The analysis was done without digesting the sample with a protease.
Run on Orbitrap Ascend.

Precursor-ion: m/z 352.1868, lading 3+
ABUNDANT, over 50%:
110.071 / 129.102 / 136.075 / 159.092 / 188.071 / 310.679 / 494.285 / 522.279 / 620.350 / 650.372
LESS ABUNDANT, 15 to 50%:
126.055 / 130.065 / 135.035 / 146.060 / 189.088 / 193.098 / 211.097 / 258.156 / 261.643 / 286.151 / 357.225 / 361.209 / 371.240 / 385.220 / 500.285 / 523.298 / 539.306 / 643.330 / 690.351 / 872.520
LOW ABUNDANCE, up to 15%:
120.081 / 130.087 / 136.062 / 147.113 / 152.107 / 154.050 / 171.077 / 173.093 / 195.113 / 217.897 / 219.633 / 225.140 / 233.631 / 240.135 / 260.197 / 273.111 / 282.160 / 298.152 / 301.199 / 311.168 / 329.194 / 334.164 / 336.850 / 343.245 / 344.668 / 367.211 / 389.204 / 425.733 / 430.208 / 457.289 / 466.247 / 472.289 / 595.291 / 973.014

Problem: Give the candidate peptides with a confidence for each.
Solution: REVHKAEW - 99%

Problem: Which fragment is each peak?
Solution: b2 = 286.151, b3 = 385.220, b4 = 522.279, b4++ = 261.643, b5 = 650.372, b6++ = 361.209, b7++ = 425.733, b3-H2O = 367.211, a2 = 258.156, a3 = 357.225, a4 = 494.285, H immonium = 110.071, W immonium = 159.092